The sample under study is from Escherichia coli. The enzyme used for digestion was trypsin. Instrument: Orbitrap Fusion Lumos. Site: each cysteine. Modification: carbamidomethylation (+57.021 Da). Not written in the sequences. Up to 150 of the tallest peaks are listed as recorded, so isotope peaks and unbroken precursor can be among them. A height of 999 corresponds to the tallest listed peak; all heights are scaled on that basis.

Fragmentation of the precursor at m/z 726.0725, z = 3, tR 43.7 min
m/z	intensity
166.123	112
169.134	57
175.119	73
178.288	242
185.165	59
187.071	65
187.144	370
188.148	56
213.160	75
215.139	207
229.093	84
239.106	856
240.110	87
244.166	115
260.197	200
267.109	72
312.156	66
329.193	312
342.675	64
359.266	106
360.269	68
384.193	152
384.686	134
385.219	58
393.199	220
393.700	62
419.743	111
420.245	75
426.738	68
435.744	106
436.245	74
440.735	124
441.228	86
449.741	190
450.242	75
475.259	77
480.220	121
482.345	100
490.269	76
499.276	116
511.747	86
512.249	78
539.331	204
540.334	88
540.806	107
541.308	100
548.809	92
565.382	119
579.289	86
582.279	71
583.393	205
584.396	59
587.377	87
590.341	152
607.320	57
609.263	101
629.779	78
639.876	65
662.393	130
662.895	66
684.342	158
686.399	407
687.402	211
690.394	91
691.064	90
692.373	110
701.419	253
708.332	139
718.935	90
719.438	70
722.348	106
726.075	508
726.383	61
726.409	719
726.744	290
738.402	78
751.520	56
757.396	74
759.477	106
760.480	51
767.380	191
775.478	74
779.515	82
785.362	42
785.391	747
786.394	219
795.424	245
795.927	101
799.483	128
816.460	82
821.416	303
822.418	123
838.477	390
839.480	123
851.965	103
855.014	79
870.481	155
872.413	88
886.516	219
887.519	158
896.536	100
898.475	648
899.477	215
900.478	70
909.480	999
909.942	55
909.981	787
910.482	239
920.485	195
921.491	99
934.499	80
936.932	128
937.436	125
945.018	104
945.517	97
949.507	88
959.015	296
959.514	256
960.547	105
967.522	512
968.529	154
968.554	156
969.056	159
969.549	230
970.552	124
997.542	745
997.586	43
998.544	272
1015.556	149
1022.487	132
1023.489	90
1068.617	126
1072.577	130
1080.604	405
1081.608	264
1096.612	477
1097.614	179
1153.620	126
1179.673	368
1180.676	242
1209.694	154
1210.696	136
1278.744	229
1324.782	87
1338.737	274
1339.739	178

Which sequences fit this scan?
LRDQGNTIVVIEHNLDVIK
Posterior probability: 99%
Runners-up: n/a

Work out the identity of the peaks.
int. IV-CO at 185.165, int. TI-CO at 187.144, int. TI-CO 13C at 188.148, int. IV at 213.160, int. TI at 215.139, y2 at 260.197, int. EH at 267.109, b6^2 at 342.675, y3 at 359.266, b7-H2O^2 at 384.193, b7-NH3^2 at 384.686, b3 at 385.219, b7^2 at 393.199, b7^2 13C at 393.700, y7^2 at 419.743, y7^2 13C at 420.245, b8-H2O^2 at 440.735, b8-NH3^2 at 441.228, b8^2 at 449.741, b8^2 13C at 450.242, y8-H2O^2 at 475.259, int. HNLD at 480.220, b9-H2O^2 at 490.269, b9^2 at 499.276, y9^2 at 540.806, y9^2 13C at 541.308, b10^2 at 548.809, y5 at 587.377, y10^2 at 590.341, y11^2 at 639.876, b6 at 684.342, y6 at 701.419, p^3 at 726.075, p^3 13C at 726.409, p^3 13C2 at 726.744, b13^2 at 738.402, a7 at 757.396, b7-H2O at 767.380, b7 at 785.391, b7 13C at 786.394, b14^2 at 795.424, b14^2 13C at 795.927, y7 at 838.477, y7 13C at 839.480, b15^2 at 851.965, a8 at 870.481, b8 at 898.475, b8 13C at 899.477, b8 13C2 at 900.478, b16^2 at 909.480, b16^2 13C at 909.981, b16^2 13C2 at 910.482, y17-H2O^2 at 945.018, y17-H2O^2 13C at 945.517, y8-H2O at 949.507, b17^2 at 959.015, b17^2 13C at 959.514, y8 at 967.522, y8 13C at 968.529, a9 at 969.549, a9 13C at 970.552, b9 at 997.542, b9 13C at 998.544, b18^2 at 1015.556, a10 at 1068.617, y9 at 1080.604, y9 13C at 1081.608, b10 at 1096.612, b10 13C at 1097.614, y10 at 1179.673, y10 13C at 1180.676, b11 at 1209.694, b11 13C at 1210.696, y11 at 1278.744, b12 at 1338.737, b12 13C at 1339.739

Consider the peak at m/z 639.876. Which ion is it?
m/z 639.876, ion y11^2, the last 11 residues (VVIEHNLDVIK), charge 2+.

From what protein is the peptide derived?
UvrABC system protein A (uvrA, Q8X5U9), residues 878 to 896.

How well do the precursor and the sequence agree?
Calculation gives m/z 726.0743, hence an error of -2.5 ppm.